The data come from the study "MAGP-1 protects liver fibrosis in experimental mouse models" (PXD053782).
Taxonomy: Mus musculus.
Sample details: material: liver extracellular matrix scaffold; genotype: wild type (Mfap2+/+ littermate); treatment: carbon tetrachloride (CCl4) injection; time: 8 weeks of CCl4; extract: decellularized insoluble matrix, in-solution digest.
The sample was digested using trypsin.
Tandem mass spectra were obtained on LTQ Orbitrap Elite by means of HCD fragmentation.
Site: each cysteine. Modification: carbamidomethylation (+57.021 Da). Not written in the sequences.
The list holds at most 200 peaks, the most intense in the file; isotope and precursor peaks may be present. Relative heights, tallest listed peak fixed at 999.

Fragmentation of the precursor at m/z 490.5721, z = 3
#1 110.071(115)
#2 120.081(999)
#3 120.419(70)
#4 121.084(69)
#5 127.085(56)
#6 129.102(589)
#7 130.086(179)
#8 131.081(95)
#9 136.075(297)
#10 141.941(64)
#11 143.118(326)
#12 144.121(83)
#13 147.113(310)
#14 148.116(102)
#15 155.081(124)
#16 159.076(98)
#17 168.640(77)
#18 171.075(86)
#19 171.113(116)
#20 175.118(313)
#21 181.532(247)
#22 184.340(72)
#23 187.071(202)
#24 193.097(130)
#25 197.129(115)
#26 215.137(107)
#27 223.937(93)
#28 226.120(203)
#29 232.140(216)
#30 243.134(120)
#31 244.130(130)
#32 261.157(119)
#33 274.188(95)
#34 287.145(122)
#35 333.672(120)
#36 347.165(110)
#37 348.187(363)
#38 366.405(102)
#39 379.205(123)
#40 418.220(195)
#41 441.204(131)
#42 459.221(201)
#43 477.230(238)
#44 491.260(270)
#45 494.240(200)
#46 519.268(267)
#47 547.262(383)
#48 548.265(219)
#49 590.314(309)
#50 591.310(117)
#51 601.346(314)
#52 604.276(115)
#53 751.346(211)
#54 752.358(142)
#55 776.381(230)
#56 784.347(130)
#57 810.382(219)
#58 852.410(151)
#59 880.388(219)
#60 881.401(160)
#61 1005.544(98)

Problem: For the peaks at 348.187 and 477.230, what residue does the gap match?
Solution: For a gap of 129.043, the match is glutamate (E), with residue mass 129.043.

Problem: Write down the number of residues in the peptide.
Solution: The peptide has 12 residues.

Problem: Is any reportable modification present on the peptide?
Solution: No modification to report.

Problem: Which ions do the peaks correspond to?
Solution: 147.113 [y1], 261.157 [y2], 131.081 [y2^2+], 348.187 [y3], 477.230 [y4], 590.314 [y5], 776.381 [y7], 418.220 [b3], 547.262 [b4], 751.346 [b6], 880.388 [b7], 129.102 [y1-H2O], 130.086 [y1-NH3], 244.130 [y2-NH3], 459.221 [y4-H2O], 519.268 [a4], 159.076 [internal GE-CO], 187.071 [internal GE], 215.137 [internal EL-CO], 243.134 [internal EL], 120.081 [imm(F)], 121.084 [imm(F) M+1], 548.265 [b4 M+1]

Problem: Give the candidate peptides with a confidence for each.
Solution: FRNEFGELESNK (almost certain)

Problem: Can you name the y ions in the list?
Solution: y1, y2, y3, y4, y5 and y7.

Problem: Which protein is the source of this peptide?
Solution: Protein-glutamine gamma-glutamyltransferase 2 (Tgm2, P21981), residues 316 to 327.

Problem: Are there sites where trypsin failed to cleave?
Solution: The enzyme failed to cut after R2, giving a count of 1.

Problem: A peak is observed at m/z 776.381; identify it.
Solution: m/z: 776.381 | Ion: y7 | Description: the last 7 residues (GELESNK), charge 1+